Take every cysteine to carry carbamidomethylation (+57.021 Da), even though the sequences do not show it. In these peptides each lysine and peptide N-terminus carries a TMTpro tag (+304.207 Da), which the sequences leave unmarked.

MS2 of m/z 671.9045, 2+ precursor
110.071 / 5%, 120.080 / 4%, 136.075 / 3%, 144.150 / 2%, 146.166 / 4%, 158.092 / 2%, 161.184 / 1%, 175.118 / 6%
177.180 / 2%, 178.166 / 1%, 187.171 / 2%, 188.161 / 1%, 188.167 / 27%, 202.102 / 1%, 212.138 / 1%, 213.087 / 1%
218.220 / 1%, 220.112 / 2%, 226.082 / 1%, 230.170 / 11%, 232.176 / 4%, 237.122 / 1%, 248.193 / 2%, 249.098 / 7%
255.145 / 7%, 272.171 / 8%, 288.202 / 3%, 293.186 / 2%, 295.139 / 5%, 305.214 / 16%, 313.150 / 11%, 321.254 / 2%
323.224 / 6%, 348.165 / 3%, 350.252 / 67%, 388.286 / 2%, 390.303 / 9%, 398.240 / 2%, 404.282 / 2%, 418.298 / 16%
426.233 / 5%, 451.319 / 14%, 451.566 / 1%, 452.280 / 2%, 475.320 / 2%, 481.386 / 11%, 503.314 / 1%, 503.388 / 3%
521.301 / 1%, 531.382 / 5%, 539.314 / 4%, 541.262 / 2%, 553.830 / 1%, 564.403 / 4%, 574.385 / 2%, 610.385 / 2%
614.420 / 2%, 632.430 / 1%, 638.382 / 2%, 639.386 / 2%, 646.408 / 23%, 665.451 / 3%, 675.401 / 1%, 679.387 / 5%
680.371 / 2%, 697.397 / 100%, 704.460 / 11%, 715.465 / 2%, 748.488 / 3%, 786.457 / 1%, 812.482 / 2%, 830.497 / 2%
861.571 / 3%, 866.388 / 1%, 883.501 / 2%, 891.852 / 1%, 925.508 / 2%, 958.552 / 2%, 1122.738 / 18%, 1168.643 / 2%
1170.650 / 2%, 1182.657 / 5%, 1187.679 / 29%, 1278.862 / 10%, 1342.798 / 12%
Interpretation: LLDPSQIPR [very high]
Modified residues: only the fixed ones; Chemical formula: C54[13C]7H104N14[15N]2O17; Calculated mass: 1341.7941 Da; Bond coverage: 7 of 8; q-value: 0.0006; Protein's organism: Mus musculus; Precursor neutral mass: 1341.794 Da; Order not fixed by the main ion series: P4-S5
Marked peaks:
175.118 y1
272.171 y2
697.397 y6
925.508 y8
418.298 b1
531.382 b2
646.408 b3
830.497 b5
958.552 b6
158.092 y1-17
255.145 y2-17
679.387 y6-18
680.371 y6-17
812.482 b5-18
390.303 a1
503.388 a2
1342.798 precursor
295.139 internal PSQ-18
313.150 internal PSQ
426.233 internal PSQI
305.214 tag ion

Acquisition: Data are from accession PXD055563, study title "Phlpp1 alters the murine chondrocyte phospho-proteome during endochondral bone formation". Sample organism: Mus musculus. Sample conditions: material: chondrocytes; extract: total protein (unenriched); fraction: 10. enzyme=trypsin. Spectra were acquired on Orbitrap Fusion Lumos.